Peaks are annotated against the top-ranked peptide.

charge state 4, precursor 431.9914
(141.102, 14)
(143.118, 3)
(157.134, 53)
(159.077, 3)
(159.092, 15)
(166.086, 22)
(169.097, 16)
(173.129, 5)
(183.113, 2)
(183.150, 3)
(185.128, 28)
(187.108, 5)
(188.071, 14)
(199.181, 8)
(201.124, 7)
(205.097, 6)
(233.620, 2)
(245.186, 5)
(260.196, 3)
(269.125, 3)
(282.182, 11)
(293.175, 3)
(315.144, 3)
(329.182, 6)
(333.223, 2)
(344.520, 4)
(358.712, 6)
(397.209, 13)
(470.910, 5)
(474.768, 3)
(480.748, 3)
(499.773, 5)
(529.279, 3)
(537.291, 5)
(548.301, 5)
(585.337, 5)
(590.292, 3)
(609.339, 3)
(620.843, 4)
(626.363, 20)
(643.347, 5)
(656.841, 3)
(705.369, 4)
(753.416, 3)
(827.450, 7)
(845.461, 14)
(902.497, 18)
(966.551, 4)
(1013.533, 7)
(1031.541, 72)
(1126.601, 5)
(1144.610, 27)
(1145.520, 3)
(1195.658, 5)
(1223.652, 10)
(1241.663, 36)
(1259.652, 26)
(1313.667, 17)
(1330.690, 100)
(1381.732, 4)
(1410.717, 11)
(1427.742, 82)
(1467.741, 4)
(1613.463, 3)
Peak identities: 141.102 [int. PA-CO]; 157.134 [a2]; 159.092 [W immonium]; 169.097 [int. PA]; 185.128 [b2]; 205.097 [y1]; 282.182 [int. IPA]; 315.144 [y2-H2O]; 344.520 [y7³⁺]; 397.209 [int. PALD]; 590.292 [y4]; 656.841 [y10-H2O²⁺]; 705.369 [y11-H2O²⁺]; 902.497 [y6]; 1013.533 [y7-H2O]; 1031.541 [y7]; 1259.652 [y9]; 1313.667 [y10-NH3]; 1330.690 [y10]; 1410.717 [y11-NH3]; 1427.742 [y11]
Peptide: ALIPALDERRKEQW (99%)
Modified residues: none
Elemental formula: C77H125N23O22
Monoisotopic mass: 1723.9370 Da
Matched intensity: 63%
Cleavages seen: 8 of 13
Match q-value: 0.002

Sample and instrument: Species: Caenorhabditis elegans. Sample details: strain: syp-4::ha(ie29); gfp::cosa-1(meIs8); genotype: HA-tagged SYP-4, GFP-tagged COSA-1; material: meiotic nuclei from germline; time: young adult (48 hours after L1); medium: peptone-enriched nematode growth medium with E. coli OP50; treatment: bait: anti-HA antibody (SYP-4::HA); extract: anti-HA immunoprecipitation, in-gel digestion. Digestion: chymotrypsin.